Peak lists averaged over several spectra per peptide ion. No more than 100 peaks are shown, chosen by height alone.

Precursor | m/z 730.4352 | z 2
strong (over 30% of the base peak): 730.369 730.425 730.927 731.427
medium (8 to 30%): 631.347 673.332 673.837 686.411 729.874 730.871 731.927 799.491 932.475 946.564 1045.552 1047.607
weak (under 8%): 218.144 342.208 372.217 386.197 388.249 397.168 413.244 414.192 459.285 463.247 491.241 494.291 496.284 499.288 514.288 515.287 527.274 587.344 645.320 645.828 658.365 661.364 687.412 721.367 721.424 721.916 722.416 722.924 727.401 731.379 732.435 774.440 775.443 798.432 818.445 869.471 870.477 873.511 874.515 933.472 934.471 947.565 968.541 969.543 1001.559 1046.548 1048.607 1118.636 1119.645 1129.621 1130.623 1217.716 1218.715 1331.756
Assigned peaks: 218.144 y2 +AK, 388.249 y4 +GI, 459.285 y5 +A, 587.344 y6 +Q, 686.411 y7 +V, 799.491 y8 +L, 946.564 y9 +F, 1047.607 y10 +T, 1118.636 y11 +A, 1217.716 y12 +V, 1331.756 y13 +N, 342.208 b3 +KNV, 413.244 b4 +A, 514.288 b5 +T, 661.364 b6 +F, 774.440 b7 +L, 873.511 b8 +V, 1001.559 b9 +Q, 1129.621 b11 +AG, 496.284 b5-H2O, 721.424 parent-H2O^2+, 721.916 parent-NH3^2+, 730.425 parent^2+, 386.197 internal NVAT, 515.287 b5 isotope, 687.412 y7 isotope, 722.416 parent-NH3^2+ isotope, 722.924 parent-NH3^2+ 2nd isotope, 730.927 parent^2+ isotope, 731.427 parent^2+ 2nd isotope, 731.927 parent^2+ 3rd isotope, 775.443 b7 isotope, 874.515 b8 isotope, 947.565 y9 isotope, 1048.607 y10 isotope, 1119.645 y11 isotope, 1130.623 b11 isotope, 1218.715 y12 isotope
Leading candidate: KNVATFLVQAGIAK (99%)
Mods: none; Elemental formula: C67H114N18O18; Monoisotopic mass: 1458.8558 Da; Share of listed intensity explained: 64%; Bond coverage: 12 of 13; Order not fixed by the main ion series: A13-K14

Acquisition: Organism: Zea mays. Acquired with CID fragmentation.